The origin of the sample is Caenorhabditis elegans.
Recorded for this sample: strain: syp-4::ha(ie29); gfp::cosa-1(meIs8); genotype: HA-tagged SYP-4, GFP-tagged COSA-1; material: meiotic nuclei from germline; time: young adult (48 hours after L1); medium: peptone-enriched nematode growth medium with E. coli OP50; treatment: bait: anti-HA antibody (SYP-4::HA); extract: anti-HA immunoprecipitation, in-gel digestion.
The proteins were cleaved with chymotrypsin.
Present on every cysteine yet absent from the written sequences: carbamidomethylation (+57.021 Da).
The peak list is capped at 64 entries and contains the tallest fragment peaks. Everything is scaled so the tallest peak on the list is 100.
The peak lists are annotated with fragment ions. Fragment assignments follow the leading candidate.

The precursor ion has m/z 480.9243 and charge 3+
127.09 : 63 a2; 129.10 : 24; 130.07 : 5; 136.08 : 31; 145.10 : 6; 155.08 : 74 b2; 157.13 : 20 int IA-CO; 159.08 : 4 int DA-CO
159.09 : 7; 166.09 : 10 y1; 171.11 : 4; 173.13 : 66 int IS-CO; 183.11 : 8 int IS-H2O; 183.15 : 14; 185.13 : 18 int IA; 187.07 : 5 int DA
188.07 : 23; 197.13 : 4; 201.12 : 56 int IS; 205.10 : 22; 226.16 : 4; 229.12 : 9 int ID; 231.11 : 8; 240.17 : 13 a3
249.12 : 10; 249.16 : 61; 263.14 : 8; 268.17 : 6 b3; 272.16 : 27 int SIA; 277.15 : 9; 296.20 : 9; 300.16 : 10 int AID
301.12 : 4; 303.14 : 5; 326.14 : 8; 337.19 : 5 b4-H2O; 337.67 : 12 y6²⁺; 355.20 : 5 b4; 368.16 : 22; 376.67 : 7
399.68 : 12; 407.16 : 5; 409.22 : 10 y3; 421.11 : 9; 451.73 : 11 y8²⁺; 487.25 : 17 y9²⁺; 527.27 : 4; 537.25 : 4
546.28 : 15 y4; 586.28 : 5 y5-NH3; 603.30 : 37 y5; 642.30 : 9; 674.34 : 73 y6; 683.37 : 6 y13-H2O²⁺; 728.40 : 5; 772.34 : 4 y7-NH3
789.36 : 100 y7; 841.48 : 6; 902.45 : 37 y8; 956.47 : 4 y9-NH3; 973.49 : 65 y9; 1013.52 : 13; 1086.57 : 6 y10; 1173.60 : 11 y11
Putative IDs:
1. GPISIAIDAGHRSF	0.99
Mods: none | Mass error: -0.7 ppm | Explained intensity: 69% | Bonds covered: 11 of 13 | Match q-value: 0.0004 | Protein: Cathepsin L-like (cpl-1, O45734) | Position in protein: 250-263 | Observed mass: 1439.751 Da | Stretches of unproven order: G1-P2, R12-S13